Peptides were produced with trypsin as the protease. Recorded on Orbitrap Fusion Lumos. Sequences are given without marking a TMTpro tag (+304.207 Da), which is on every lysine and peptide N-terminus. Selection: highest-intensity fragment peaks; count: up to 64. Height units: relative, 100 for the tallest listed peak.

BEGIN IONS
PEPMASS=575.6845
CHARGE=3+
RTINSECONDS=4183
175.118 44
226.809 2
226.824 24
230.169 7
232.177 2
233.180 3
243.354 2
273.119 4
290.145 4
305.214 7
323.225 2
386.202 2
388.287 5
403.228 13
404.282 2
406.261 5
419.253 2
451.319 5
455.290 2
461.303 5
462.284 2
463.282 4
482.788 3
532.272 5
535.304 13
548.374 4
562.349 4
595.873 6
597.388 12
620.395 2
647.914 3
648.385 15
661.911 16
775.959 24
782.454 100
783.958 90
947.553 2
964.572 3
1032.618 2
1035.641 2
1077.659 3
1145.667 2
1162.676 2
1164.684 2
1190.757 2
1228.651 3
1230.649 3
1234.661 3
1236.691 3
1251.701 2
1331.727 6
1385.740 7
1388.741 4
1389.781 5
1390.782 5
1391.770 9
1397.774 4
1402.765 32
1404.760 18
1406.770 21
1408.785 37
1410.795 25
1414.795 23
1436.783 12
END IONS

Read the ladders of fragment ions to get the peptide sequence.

The precursor m/z of 575.6845 at charge 3+ translates to a neutral mass of 1724.032 Da.

Reading the y ions from the C-terminus, with water plus a proton (19.018) as the start:
y1 175.118: +156.100 = R
y2 290.145: +115.027 = D
y3 403.228: +113.083 = L/I
y4 532.272: +129.044 = E
y5 964.572: +432.300 = K(+304.21)
y6 1077.659: +113.087 = L/I
The whole peptide (MH+) lies 647.38 above the last y ion, matching an open gap

b fragments, read from the N-terminus, starting with one proton (1.007):
b1 406.261: +405.254 = T with the terminal +304.21
b2 535.304: +129.043 = E
b3 648.385: +113.081 = L/I

matched_peptide = TELLKELDR; calculated_mass = 1724.033 Da. The ladders do not distinguish L from I.

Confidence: confident
Interpreted peaks:
175.118,y1
775.959,b8^2
661.911,b6^2
648.385,b3
535.304,b2
403.228,y3
597.388,b5^2
305.214,whole tag
595.873,y7^2
532.272,y4
406.261,b1
273.119,y2-NH3
290.145,y2
1077.659,y6
964.572,y5
482.788,y5^2
947.553,y5-NH3
386.202,y3-NH3
620.395,a3